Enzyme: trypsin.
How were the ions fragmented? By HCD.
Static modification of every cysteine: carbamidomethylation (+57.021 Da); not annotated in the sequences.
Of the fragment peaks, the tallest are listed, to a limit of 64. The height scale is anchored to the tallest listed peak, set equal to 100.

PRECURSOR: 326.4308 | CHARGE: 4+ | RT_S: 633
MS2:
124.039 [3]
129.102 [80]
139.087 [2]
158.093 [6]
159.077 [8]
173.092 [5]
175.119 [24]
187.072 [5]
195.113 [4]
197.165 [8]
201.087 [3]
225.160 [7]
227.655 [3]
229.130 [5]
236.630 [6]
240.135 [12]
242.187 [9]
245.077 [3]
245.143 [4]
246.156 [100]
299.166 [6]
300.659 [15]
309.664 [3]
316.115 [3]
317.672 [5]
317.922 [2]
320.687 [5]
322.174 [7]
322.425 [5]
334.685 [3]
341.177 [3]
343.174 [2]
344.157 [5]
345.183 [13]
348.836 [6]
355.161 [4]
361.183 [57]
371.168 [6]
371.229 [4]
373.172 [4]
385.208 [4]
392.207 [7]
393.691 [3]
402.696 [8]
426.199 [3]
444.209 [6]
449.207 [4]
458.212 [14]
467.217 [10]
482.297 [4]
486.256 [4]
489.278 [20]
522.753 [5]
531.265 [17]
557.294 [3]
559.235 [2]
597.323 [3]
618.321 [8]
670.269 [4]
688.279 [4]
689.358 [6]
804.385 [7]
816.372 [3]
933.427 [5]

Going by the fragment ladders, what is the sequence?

The precursor sits at m/z 326.4308 with charge 4+, so the neutral mass is 1301.694 Da.

Here is the y series, read from the C-terminus and starting from water plus a proton (19.018):
y1 175.119: +156.101 = R
y2 246.156: +71.037 = A
y3 361.183: +115.027 = D
y4 489.278: +128.095 = K
y5 618.321: +129.043 = E
y6 689.358: +71.037 = A
y7 804.385: +115.027 = D
y8 933.427: +129.042 = E
From the final y ion to the whole peptide (MH+): 369.27 = a gap of unknown composition

Partial sequence: (369.27 Da)EDAEKDAR.

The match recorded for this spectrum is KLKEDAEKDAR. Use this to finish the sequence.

369.27 = KLK (calculated 369.274)
Peptide mass: 1301.694 Da (calculated).

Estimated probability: 0.99
Assignments: y2 at 246.156 | y3 at 361.183 | y1 at 175.119 | y4 at 489.278 | y9++ at 531.265 | y5-H2O++ at 300.659 | y8-H2O++ at 458.212 | y6++ at 345.183 | y8++ at 467.217 | b2 at 242.187 | y5 at 618.321 | int(DA-CO) at 159.077 | y7++ at 402.696 | y7 at 804.385 | y10+++ at 392.207 | prec-NH3++++ at 322.174 | b2-NH3 at 225.160 | b5-NH3++ at 299.166 | y6 at 689.358 | y4-NH3++ at 236.630 | int(KEDA) at 444.209 | y1-NH3 at 158.093 | prec-NH3++++ iso1 at 322.425 | y8 at 933.427 | y3-NH3 at 344.157 | int(AE-CO) at 173.092 | int(DA) at 187.072 | y9-NH3++ at 522.753 | y4++ at 245.143 | b4-NH3 at 482.297 | int(KED) at 373.172 | int(LKE) at 371.229 | int(KED-H2O) at 355.161 | int(LKED) at 486.256 | int(ED) at 245.077 | b6-NH3++ at 334.685 | int(AE) at 201.087 | b5-NH3 at 597.323 | y5++ at 309.664 | int(EDA) at 316.115 | y7-H2O++ at 393.691 | y3-H2O at 343.174